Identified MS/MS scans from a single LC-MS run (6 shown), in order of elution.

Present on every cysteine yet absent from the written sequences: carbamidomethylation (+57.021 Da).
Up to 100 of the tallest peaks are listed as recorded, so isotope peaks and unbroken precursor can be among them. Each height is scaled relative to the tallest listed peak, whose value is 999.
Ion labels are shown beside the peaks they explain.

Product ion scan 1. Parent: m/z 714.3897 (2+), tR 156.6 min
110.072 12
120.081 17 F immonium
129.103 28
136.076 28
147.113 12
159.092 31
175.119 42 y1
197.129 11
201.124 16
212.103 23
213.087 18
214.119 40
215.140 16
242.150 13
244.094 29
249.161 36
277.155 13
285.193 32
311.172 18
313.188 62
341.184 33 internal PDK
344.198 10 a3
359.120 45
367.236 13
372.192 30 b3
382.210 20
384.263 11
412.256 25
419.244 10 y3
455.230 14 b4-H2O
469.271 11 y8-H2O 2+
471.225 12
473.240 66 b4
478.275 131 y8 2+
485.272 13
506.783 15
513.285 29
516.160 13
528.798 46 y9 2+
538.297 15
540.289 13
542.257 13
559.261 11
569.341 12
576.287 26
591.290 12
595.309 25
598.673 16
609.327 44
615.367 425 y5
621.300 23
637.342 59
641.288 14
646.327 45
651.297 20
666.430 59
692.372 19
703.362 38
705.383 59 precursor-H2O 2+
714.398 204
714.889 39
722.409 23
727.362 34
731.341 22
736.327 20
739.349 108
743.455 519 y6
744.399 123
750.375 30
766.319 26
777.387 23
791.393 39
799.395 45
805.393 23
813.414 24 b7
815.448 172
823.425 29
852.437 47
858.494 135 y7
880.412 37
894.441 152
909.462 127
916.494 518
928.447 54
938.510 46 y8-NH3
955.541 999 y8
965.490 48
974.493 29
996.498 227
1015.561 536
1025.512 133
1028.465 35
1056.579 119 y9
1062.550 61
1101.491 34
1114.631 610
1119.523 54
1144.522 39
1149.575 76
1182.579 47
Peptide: (-17.03)-QFLTPDKPVMLR [0.99]
Chemical formula: C66H106N16O17S
Error: +0.4 ppm
Order taken from the database: Q1-L3, P8-V9, M10-L11

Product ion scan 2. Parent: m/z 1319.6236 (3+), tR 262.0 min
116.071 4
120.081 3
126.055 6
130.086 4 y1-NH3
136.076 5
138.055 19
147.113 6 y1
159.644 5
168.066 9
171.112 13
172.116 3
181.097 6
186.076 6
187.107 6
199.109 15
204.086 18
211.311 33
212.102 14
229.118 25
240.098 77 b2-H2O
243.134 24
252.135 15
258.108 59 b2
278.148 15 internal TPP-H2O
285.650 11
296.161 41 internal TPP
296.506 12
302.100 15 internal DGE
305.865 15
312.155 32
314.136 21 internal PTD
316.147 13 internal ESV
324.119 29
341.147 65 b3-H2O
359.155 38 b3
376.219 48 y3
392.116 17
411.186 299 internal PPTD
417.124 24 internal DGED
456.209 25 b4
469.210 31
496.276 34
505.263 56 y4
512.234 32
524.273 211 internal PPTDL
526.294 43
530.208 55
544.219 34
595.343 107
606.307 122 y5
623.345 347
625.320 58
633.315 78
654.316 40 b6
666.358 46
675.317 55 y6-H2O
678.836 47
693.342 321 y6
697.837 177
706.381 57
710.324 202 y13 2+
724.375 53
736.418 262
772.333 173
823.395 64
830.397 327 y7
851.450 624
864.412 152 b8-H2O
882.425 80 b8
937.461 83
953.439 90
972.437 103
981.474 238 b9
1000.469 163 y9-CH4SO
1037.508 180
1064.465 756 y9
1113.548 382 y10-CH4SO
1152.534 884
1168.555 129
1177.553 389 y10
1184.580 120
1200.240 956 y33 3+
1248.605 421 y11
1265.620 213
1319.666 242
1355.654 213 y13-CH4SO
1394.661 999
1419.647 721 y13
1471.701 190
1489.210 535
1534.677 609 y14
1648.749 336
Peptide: EQTPPTDLVLDGEDLELESVELDGNALSM(+15.99)HSTETQK [0.90]
Chemical formula: C165H266N42O68S
Error: +3.1 ppm
Order taken from the database: E1-Q2, P5-T6, D7-L8, L10-L22, G24-N25, S28-M29, T34-Q35

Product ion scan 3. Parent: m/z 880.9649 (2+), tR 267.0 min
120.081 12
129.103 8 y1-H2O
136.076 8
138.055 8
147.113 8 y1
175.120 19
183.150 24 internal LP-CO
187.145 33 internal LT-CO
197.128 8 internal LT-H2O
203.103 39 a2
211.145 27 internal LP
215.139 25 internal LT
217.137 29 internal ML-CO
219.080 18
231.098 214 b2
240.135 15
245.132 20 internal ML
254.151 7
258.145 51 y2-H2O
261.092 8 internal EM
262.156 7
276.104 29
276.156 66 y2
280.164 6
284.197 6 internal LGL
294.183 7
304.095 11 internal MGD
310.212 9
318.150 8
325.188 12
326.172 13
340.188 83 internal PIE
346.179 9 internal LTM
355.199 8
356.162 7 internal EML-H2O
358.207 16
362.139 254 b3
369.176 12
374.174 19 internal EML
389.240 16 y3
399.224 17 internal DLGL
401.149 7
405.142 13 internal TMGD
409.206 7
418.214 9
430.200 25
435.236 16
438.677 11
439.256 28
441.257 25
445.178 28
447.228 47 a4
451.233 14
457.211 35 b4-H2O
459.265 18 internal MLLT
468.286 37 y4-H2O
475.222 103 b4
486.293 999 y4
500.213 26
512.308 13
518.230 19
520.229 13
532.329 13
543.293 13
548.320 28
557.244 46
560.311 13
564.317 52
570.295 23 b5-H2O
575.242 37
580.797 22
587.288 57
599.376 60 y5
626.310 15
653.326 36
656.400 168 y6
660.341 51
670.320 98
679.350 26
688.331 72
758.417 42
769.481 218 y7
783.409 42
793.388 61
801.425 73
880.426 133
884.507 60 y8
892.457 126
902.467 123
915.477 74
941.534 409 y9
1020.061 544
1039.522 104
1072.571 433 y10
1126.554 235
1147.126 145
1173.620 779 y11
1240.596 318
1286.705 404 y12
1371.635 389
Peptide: TEMLLTMGDLGLPIEK [0.99]
Chemical formula: C77H133N17O25S2
Error: +3.0 ppm
Order taken from the database: T1-E2

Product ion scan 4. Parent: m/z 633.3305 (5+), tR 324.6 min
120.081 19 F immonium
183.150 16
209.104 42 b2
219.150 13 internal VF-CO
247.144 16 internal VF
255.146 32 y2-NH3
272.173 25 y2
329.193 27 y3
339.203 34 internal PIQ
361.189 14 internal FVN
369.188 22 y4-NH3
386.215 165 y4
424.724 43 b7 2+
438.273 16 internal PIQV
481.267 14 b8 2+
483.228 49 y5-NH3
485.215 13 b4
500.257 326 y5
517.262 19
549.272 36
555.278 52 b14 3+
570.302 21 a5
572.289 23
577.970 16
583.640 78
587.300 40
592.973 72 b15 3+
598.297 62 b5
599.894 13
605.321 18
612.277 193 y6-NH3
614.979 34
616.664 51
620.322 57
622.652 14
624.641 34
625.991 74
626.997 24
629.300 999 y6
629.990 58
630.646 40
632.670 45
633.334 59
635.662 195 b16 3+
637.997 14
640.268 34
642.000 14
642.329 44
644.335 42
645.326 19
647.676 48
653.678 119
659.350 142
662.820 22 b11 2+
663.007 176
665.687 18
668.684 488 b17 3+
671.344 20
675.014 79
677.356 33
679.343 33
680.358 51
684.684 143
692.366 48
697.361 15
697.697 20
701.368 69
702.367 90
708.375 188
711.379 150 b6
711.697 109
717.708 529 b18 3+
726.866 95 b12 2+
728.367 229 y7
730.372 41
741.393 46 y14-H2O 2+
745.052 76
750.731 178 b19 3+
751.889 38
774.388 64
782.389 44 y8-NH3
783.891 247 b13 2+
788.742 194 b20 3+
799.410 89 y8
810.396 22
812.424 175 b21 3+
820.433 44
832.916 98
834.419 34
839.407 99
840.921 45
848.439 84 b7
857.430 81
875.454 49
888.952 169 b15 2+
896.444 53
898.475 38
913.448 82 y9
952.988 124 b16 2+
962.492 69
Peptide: HAFEIIHLM(+15.99)TDKNPIQVFVNAVENGGPR [0.99]
Chemical formula: C141H220N40O41S
Error: +2.6 ppm
Order taken from the database: H1-A2, F3-E4, M9-D11, P27-R28

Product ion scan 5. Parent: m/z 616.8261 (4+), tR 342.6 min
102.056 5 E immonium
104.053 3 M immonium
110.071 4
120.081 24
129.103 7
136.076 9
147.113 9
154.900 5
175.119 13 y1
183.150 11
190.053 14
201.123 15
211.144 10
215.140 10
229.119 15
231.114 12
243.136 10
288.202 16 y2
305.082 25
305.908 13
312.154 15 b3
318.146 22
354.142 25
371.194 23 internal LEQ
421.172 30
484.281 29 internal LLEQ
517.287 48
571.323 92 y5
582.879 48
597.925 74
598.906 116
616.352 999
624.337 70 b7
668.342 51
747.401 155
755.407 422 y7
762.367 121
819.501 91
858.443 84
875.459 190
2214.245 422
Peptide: DPVAVAAVELLEQNLM(+15.99)PSPGELR [0.90]
Chemical formula: C107H178N28O36S
Error: +3.0 ppm
Order taken from the database: D1-V3, A4-A7, V8-M16, P17-S18, P19-E21

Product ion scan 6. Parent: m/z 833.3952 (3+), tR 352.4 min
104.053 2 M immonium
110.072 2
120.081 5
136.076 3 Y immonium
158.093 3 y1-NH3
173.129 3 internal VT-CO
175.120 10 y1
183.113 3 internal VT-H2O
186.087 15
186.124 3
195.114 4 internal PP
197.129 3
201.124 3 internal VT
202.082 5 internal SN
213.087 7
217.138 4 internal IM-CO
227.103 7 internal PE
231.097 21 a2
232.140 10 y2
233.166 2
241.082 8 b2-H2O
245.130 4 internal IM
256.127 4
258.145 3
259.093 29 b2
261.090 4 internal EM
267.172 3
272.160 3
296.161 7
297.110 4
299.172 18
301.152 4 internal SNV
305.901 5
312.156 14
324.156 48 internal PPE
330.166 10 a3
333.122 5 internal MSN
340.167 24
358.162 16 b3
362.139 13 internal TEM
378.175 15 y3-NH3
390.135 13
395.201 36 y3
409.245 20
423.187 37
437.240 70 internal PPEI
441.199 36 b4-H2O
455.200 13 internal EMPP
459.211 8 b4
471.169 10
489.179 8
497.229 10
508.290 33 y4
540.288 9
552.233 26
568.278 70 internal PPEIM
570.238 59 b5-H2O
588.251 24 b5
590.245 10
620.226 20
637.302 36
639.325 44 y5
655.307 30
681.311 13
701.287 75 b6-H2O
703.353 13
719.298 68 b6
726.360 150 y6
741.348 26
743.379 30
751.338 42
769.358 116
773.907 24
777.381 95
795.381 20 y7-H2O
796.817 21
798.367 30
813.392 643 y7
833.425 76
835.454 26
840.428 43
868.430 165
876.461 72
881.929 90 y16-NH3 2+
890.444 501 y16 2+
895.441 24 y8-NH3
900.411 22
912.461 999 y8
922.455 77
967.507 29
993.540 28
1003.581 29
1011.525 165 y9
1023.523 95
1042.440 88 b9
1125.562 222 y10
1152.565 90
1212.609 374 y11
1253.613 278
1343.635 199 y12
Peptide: EEVTEMPPEIMSNVVSSMLYGR [0.99]
Chemical formula: C106H172N26O37S3
Error: +4.0 ppm
Order taken from the database: P7-E9

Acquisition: The study's record names Homo sapiens and Toxoplasma gondii RH. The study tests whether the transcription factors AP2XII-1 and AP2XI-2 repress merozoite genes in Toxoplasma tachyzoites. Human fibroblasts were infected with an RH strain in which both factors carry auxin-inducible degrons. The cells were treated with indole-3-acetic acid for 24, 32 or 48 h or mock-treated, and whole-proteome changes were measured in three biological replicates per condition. Recorded for this sample: strain: RH AP2XII-1 mAID / AP2XI-2 mAID; material: infected human foreskin fibroblast cells; genotype: AP2XII-1 and AP2XI-2 conditional double knockdown (auxin-inducible degron); treatment: indole-3-acetic acid (AP2 depletion); time: 48 h; medium: DMEM with 10% fetal bovine serum. The proteins had been digested by trypsin. Note that the instrument was Q Exactive HF.